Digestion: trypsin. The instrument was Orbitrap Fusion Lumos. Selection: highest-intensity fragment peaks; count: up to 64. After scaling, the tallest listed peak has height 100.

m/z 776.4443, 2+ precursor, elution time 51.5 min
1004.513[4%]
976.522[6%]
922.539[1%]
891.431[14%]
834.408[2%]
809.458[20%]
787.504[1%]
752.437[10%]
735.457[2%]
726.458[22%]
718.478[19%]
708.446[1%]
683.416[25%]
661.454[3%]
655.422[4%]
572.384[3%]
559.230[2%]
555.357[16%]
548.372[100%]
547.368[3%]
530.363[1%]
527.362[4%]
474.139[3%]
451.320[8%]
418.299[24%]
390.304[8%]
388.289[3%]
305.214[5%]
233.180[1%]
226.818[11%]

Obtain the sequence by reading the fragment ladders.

Precursor m/z 776.4443 at 2+ works out to 1550.874 Da neutral mass.

y-ion series, C-terminus onward, starting at 19.018 (water plus a proton):
y1 451.320: +432.302 = K(+304.21)
y2 548.372: +97.052 = P
y3 661.454: +113.082 = L/I
y4 718.478: +57.024 = G
Taking the last y ion from MH+ leaves 833.40 = an open gap

b ladder as read from the N-terminus, with a proton (1.007) as the base:
b1 418.299: +417.292 = L/I with the terminal +304.21
b2 555.357: +137.058 = H
b3 683.416: +128.059 = Q
b4 834.408: +150.992 = C(+47.98)
b5 891.431: +57.023 = G
b6 1004.513: +113.082 = L/I
Interval from the last b ion to the full peptide (MH+ less H2O): 529.36 = perhaps K(+304.21) + P (order unknown)

Match = (+304.21)-LHQC(+47.98)GLPK(+304.21), mass (calc.) = 1550.874 Da. Telling L from I takes more than these masses.

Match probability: 90%
Fragment ions:
| m/z | ion |
|---|---|
| 451.320 | y1 |
| 548.372 | y2 |
| 661.454 | y3 |
| 718.478 | y4 |
| 418.299 | b1 |
| 555.357 | b2 |
| 683.416 | b3 |
| 834.408 | b4 |
| 891.431 | b5 |
| 1004.513 | b6 |
| 530.363 | y2-H2O |
| 390.304 | a1 |
| 527.362 | a2 |
| 655.422 | a3 |
| 976.522 | a6 |
| 474.139 | HQC(+47.98)G internal |
| 305.214 | intact tag |